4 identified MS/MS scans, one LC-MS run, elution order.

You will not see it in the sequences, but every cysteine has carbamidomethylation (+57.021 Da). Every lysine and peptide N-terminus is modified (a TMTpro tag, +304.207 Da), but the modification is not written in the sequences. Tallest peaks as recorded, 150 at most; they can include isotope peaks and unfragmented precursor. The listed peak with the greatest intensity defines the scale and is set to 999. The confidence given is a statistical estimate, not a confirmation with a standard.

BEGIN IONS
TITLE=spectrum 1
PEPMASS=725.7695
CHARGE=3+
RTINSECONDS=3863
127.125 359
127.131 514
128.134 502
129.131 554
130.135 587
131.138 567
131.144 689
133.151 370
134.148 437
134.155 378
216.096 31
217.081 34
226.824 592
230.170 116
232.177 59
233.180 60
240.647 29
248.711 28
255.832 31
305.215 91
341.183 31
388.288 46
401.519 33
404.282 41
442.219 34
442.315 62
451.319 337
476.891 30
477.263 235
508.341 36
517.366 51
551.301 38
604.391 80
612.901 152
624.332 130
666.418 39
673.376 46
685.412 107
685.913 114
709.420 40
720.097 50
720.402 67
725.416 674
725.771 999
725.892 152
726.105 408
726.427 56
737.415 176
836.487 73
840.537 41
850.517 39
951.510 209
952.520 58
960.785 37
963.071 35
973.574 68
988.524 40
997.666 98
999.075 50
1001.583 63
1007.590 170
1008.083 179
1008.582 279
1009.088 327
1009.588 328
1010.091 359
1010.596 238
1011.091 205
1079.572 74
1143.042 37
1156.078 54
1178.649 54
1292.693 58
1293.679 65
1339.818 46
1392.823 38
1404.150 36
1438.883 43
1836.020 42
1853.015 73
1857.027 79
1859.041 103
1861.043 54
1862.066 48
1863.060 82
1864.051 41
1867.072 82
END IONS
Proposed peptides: {"GDFIVN(deam)QVNKK": "very high, 99%"}
PTMs: deamidation on N6; Matched intensity: 59%; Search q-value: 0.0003
Fragment annotation: 451.319 y1 | 442.315 y2++ | 997.666 y3 | 612.901 y5++ | 1339.818 y6 | 1438.883 y7 | 477.263 b2 | 624.332 b3 | 737.415 b4 | 836.487 b5 | 951.510 b6 | 1079.572 b7 | 1178.649 b8 | 1292.693 b9 | 604.391 y5-NH3++ | 709.420 a4 | 720.097 p-NH3+++ | 725.771 p+++ | 305.215 tag ion | 127.125 tag reporter | 127.131 tag reporter | 128.134 tag reporter | 129.131 tag reporter | 130.135 tag reporter | 131.138 tag reporter | 131.144 tag reporter | 133.151 tag reporter | 134.148 tag reporter | 134.155 tag reporter | 726.105 p+++ 13C | 952.520 b6 13C

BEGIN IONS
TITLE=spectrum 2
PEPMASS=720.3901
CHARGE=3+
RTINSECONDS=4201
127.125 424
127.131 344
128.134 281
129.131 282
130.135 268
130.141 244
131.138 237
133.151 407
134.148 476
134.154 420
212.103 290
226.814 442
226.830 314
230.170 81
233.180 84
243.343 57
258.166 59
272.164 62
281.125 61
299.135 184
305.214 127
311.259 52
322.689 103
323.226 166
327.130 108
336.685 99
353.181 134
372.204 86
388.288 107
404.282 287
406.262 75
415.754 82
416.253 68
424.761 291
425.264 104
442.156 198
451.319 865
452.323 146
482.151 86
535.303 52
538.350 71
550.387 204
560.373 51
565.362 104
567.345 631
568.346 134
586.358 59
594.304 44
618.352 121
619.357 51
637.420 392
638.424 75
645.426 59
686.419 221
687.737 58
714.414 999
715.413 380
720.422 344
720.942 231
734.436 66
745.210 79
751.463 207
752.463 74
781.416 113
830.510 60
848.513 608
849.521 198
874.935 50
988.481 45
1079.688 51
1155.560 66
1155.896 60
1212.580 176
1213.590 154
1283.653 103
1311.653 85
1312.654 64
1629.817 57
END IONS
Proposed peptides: {"VYFPNDN(deam)GVPNSVK": "high, 90%", "VYFPN(deam)DNGVPNSVK": "very low, 5%"}
Positional isomers that this scan does not fully resolve.
PTMs: deamidation on N7; Matched intensity: 75%
Fragment annotation for the leading candidate: 451.319 y1 | 550.387 y2 | 637.420 y3 | 751.463 y4 | 848.513 y5 | 424.761 y5++ | 404.282 b1 | 567.345 b2 | 714.414 b3 | 1155.560 b7 | 1212.580 b8 | 1311.653 b9 | 734.436 y4-NH3 | 830.510 y5-H2O | 415.754 y5-H2O++ | 686.419 a3 | 1283.653 a9 | 212.103 internal PN | 281.125 internal PNS-H2O | 299.135 internal PNS | 327.130 internal PND | 442.156 internal PNDN(deam) | 305.214 tag ion | 127.125 tag reporter | 127.131 tag reporter | 128.134 tag reporter | 129.131 tag reporter | 130.135 tag reporter | 130.141 tag reporter | 131.138 tag reporter | 133.151 tag reporter | 134.148 tag reporter | 134.154 tag reporter | 416.253 y5-H2O++ 13C | 425.264 y5++ 13C | 452.323 y1 13C | 568.346 b2 13C | 638.424 y3 13C | 715.413 b3 13C | 752.463 y4 13C | 849.521 y5 13C | 1213.590 b8 13C | 1312.654 b9 13C

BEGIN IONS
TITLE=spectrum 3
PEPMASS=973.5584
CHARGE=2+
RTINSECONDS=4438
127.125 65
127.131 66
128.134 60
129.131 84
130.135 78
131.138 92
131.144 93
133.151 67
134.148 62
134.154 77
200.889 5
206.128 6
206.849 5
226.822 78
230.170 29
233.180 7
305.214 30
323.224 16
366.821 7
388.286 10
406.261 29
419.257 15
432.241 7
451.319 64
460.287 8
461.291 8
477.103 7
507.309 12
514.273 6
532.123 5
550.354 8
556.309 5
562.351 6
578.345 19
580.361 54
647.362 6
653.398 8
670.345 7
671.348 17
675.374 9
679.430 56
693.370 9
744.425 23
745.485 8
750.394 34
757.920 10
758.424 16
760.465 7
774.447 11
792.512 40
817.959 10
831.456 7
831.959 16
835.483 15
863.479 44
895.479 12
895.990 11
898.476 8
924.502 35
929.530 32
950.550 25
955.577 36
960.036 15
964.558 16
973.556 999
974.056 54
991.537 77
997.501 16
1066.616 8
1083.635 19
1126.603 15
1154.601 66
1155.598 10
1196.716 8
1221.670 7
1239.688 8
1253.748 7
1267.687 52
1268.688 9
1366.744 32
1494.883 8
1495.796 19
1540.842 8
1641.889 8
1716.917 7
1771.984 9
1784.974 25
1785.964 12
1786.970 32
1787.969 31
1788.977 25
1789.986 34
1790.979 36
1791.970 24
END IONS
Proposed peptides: {"TTAS(fo)GLQYIVEK": "high, 90%"}
PTMs: formylation on S4; Matched intensity: 77%; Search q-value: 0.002
Fragment annotation: 451.319 y1 | 580.361 y2 | 679.430 y3 | 792.512 y4 | 955.577 y5 | 1083.635 y6 | 1196.716 y7 | 1253.748 y8 | 1540.842 y11 | 406.261 b1 | 507.309 b2 | 578.345 b3 | 693.370 b4 | 750.394 b5 | 863.479 b6 | 991.537 b7 | 1154.601 b8 | 1267.687 b9 | 1366.744 b10 | 1495.796 b11 | 562.351 y2-H2O | 1066.616 y6-NH3 | 550.354 a3 | 835.483 a6 | 1126.603 a8 | 1239.688 a9 | 964.558 p-H2O++ | 973.556 p++ | 305.214 tag ion | 127.125 tag reporter | 127.131 tag reporter | 128.134 tag reporter | 129.131 tag reporter | 130.135 tag reporter | 131.138 tag reporter | 131.144 tag reporter | 133.151 tag reporter | 134.148 tag reporter | 134.154 tag reporter | 974.056 p++ 13C | 1155.598 b8 13C | 1268.688 b9 13C

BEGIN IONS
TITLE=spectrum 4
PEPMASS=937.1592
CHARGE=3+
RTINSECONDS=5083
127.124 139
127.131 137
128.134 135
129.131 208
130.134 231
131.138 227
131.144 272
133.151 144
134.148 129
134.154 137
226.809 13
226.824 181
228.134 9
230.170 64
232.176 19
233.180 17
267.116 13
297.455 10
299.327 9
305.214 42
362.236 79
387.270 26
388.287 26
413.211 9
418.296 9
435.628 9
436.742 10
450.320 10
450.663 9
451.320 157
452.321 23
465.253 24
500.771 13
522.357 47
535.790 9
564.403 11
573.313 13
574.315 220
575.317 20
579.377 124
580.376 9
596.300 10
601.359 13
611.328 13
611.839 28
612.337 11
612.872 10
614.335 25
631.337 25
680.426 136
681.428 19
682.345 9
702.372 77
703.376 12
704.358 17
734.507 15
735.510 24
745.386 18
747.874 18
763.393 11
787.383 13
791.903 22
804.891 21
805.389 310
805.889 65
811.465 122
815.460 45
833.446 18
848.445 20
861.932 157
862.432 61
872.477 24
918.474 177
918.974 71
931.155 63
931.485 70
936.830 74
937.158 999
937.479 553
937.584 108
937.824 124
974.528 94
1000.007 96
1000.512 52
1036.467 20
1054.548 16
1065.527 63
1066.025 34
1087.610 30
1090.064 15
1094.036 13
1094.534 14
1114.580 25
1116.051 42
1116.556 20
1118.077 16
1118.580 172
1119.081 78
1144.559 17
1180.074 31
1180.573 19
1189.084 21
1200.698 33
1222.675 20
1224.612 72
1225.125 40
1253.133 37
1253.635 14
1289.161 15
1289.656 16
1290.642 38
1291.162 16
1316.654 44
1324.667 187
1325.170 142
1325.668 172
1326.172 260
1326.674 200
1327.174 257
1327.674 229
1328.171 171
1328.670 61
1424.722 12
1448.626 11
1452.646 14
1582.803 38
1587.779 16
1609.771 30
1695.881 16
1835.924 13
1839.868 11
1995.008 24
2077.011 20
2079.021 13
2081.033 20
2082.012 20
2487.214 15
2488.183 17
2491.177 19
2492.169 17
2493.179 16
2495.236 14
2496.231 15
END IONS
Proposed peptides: {"GPDGALGGANLGTSDLLYMTGAK, carrying a sodium ion in place of a proton (+21.982 Da) at an undetermined site": "high, 90%"}
Fragment annotation: 451.320 y1 | 522.357 y2 | 579.377 y3 | 680.426 y4 | 811.465 y5 | 974.528 y6 | 1087.610 y7 | 1200.698 y8 | 1424.722 y10 | 763.393 y11++ | 1582.803 y12 | 791.903 y12++ | 1695.881 y13 | 848.445 y13++ | 1995.008 y17 | 1054.548 y18++ | 1090.064 y19++ | 1118.580 y20++ | 1224.612 y22++ | 362.236 b1 | 574.315 b3 | 631.337 b4 | 702.372 b5 | 815.460 b6 | 872.477 b7 | 1114.580 b10 | 1609.771 b15 | 1835.924 b17 | 535.790 y7-NH3++ | 704.358 y10-NH3++ | 931.155 p-H2O+++ | 937.158 p+++ | 228.134 internal NL | 305.214 tag ion | 127.124 tag reporter | 127.131 tag reporter | 128.134 tag reporter | 129.131 tag reporter | 130.134 tag reporter | 131.138 tag reporter | 131.144 tag reporter | 133.151 tag reporter | 134.148 tag reporter | 134.154 tag reporter | 452.321 y1 13C | 575.317 b3 13C | 580.376 y3 13C | 681.428 y4 13C | 703.376 b5 13C | 931.485 p-H2O+++ 13C | 1119.081 y20++ 13C

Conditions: Cleavage enzyme: trypsin. Measurements were performed with Orbitrap Fusion Lumos as the instrument.